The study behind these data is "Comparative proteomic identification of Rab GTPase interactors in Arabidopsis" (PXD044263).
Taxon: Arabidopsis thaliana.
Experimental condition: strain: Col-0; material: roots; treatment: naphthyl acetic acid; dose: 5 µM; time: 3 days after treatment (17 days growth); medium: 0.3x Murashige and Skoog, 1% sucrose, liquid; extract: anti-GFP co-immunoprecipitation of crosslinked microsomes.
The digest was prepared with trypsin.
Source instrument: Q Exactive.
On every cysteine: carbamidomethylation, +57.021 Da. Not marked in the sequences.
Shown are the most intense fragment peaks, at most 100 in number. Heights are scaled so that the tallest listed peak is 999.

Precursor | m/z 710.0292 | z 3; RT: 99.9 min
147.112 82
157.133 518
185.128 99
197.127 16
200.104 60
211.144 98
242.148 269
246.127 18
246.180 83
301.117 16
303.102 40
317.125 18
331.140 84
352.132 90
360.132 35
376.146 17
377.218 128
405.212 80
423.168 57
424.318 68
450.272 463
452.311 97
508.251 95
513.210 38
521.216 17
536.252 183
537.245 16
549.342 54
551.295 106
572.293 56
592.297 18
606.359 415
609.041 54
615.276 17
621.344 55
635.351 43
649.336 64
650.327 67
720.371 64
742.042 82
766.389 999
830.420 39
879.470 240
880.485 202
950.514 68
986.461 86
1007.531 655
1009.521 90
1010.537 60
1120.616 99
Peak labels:
mz,ion
147.112,y1 +K
246.180,y2 +V
197.127,y3^2+ +F
450.272,y4 +G
549.342,y5 +V
606.359,y6 +G
766.389,y7 +C
879.470,y8 +I
950.514,y9 +A
1007.531,y10 +G
1120.616,y11 +L
185.128,b2 +AL
242.148,b3 +G
405.212,b4 +Y
536.252,b5 +M
649.336,b6 +I
720.371,b7 +A
830.420,b8-H2O
157.133,a2
377.218,a4
621.344,a6
200.104,AQ internal
317.125,CGV internal
331.140,CLG internal
352.132,GYM internal
360.132,AQC internal
Match: ALGYMIAQCLGAICGVGFVK
Reliability: 99%
Modified residues: only the fixed ones | Chemical formula: C95H154N24O25S3 | Intensity explained: 77% | Bond coverage: 17 of 19 | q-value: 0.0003 | Order taken from the database: A1-L2, Q8-C9